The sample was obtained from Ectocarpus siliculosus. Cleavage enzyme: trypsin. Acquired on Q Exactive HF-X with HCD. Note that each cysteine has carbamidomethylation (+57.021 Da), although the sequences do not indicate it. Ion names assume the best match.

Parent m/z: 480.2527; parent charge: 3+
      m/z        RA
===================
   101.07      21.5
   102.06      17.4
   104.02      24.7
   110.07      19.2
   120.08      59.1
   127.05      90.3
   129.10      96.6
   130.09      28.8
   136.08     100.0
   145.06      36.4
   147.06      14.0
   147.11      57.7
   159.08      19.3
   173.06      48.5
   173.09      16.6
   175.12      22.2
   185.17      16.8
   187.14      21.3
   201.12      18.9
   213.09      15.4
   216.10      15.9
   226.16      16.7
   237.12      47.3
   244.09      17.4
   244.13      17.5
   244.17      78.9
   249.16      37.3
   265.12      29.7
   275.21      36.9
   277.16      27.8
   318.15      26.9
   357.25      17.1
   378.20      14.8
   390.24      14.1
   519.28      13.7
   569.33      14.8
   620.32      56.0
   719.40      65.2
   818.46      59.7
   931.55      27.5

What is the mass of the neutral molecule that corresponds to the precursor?
Evaluating 3 × (m/z − 1.00728) gives 1437.736 Da.

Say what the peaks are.
  147.11 y1 +K
  275.21 y2 +K
  390.24 y3 +D
  519.28 y4 +E
  620.32 y5 +T
  719.40 y6 +V
  818.46 y7 +V
  931.55 y8 +L
  173.06 b2 +GD
  244.09 b3 +A
  129.10 y1-H2O
  130.09 y1-NH3
  145.06 a2
  216.10 a3
  173.09 int(AT)
  201.12 int(VT)
  237.12 int(TY-CO)
  244.13 int(DK)
  249.16 int(YL-CO)
  265.12 int(TY)
  277.16 int(YL)
  378.20 int(TYL)
  102.06 imm E
  136.08 imm Y

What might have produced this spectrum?
GDATYLVVTEDKK (99%)

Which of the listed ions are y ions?
y1, y2, y3, y4, y5, y6, y7 and y8.

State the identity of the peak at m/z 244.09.
You are looking at b3 at m/z 244.09, which corresponds to the first 3 residues (GDA), charge 1+.

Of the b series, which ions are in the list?
b2 and b3.

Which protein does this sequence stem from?
plastoquinol--plastocyanin reductase (PETC, D7FL45), residues 132 to 144.